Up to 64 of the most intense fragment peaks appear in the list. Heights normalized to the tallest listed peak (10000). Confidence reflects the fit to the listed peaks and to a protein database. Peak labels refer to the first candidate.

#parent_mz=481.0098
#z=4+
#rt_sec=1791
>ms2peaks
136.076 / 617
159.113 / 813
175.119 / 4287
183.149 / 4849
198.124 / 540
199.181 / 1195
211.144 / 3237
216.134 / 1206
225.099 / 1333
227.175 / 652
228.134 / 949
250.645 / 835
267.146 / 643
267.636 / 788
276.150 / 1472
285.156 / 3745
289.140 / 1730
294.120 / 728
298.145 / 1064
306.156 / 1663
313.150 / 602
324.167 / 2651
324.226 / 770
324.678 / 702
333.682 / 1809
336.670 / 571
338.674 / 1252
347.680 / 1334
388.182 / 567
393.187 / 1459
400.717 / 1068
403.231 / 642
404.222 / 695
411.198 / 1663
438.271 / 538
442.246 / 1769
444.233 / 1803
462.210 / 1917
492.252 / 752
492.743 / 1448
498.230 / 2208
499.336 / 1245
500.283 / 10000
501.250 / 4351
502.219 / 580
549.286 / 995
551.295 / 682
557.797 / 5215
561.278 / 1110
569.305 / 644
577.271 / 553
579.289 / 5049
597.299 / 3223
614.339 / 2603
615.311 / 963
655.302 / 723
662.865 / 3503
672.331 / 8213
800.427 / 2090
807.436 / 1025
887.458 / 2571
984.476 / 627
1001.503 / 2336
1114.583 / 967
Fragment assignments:
y4	500.283
y5	672.331
y9++	557.797
b6-H2O	579.289
int PL-CO	183.149
y8++	501.250
y1	175.119
y11++	662.865
int PL	211.144
b6	597.299
b3	324.167
y10++	614.339
y7	887.458
y8	1001.503
b5	498.230
y6	800.427
y7++	444.233
y11+++	442.246
b3-H2O	306.156
b4	411.198
b4-H2O	393.187
y8-NH3++	492.743
b7++	347.680
int HS	225.099
b7-H2O++	338.674
int SK	216.134
int LL-CO	199.181
y6++	400.717
b8	807.436
y9-NH3++	549.286
y9	1114.583
int LN	228.134
y4++	250.645
a2	159.113
int PLL	324.226
y8-H2O++	492.252
y5-NH3	655.302
b8++	404.222
int LL	227.175
a6	569.305
y3	403.231
y8-NH3	984.476
y5++	336.670
int SKD[Carbamidomethyl]	388.182
int SK-H2O	198.124
int PLLN	438.271
Ranked matches:
- SVHSSVPLLNSKD[Carbamidomethyl]PIDR	85%
Chemical formula: C82H137N25O28 | Precursor error: +1.9 ppm | Intensity explained: 82% | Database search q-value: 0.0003 | Measured neutral mass: 1920.010 Da | Order not fixed by the main ion series: S1-H3, I15-D16

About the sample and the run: The sample originates from Homo sapiens. Sample conditions: strain: HepG2; material: cells; genotype: overexpression of Flag/SBP-tagged PHF2; extract: streptavidin affinity pull-down; treatment: bait: Flag/SBP-PHF2. Protease for the digest: trypsin. Precursors were fragmented using HCD; instrument: Q Exactive.